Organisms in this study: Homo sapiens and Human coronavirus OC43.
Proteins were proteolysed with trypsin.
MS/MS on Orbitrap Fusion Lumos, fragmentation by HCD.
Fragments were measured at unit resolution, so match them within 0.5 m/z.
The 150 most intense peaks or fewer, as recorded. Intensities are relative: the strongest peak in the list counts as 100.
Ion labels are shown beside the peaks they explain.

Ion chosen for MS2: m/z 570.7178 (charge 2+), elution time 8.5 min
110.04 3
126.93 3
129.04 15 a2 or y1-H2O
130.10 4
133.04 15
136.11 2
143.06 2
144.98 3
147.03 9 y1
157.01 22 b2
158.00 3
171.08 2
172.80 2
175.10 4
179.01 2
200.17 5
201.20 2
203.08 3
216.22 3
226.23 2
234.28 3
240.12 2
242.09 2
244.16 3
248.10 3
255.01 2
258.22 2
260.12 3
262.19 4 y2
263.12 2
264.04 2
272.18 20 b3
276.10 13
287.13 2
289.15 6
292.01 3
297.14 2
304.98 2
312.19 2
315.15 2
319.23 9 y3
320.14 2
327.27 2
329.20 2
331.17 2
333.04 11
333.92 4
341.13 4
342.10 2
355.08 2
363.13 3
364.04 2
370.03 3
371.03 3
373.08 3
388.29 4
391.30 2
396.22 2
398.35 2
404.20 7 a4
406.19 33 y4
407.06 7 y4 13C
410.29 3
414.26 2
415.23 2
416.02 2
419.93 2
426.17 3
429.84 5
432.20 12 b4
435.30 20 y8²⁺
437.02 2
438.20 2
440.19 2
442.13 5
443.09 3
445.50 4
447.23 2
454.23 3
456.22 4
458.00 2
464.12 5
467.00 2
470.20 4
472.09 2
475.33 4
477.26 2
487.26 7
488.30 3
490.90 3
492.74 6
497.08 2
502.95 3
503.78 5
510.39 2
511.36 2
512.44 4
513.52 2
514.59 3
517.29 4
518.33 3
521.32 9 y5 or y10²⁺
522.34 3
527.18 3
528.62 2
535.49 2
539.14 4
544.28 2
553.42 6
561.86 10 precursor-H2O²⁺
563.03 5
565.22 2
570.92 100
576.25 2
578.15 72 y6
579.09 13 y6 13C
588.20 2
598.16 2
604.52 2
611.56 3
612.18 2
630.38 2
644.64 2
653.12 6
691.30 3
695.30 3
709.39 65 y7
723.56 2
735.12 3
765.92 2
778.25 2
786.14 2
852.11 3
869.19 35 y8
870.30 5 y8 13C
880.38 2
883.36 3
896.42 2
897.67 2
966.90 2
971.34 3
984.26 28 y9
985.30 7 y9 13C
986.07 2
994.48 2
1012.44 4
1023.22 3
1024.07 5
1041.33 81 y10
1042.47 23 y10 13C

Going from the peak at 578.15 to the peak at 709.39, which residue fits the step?
Here the gap is 131.24, a match for methionine (M) with its residue mass of 131.04.

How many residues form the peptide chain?
Residue count: 11.

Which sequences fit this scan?
- VGDC[Carbamidomethyl]MGDSGDK 99%

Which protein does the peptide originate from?
Sodium-dependent phosphate transporter 1 (SLC20A1, Q8WUM9, Homo sapiens), residues 400 to 410.

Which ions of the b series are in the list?
b2, b3 and b4.

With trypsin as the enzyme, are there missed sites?
Zero missed sites.

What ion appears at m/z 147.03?
The ion at m/z 147.03 is y1, corresponding to the last residue (K), charge 1+.